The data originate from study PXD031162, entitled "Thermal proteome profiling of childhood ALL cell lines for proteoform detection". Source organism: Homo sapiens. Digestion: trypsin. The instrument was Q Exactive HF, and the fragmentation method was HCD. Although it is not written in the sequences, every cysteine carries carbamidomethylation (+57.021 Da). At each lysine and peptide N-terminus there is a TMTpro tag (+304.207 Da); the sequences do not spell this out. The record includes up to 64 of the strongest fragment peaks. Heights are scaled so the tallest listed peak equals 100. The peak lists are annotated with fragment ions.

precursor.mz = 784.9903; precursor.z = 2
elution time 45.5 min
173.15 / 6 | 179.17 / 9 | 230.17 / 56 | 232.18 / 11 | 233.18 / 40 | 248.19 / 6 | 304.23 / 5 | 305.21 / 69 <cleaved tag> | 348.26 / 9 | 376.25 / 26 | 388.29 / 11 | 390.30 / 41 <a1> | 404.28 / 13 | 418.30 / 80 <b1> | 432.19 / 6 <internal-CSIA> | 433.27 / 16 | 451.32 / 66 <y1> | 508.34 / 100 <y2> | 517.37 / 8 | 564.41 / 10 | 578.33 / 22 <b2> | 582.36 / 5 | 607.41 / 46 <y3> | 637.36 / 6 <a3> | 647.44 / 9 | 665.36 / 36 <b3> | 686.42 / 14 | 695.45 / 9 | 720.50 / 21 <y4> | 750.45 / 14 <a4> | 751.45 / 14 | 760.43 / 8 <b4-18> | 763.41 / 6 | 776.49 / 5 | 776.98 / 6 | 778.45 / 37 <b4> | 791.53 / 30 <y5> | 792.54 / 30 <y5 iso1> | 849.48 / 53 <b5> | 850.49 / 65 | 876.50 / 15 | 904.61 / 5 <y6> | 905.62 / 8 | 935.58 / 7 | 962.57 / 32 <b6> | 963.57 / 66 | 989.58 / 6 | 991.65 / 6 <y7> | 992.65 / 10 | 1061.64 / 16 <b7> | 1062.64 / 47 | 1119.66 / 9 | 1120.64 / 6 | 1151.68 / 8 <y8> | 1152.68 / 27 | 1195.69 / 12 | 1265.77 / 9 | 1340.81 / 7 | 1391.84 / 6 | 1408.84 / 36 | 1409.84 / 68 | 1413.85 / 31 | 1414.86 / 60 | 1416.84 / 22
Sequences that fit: {"ICSIALVGK": 0.99}
PTMs: only the fixed ones; Chemical formula: C58[13C]14H127N13[15N]4O18S; Bond coverage: 8 of 8; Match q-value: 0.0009; Residues the ladder does not order: none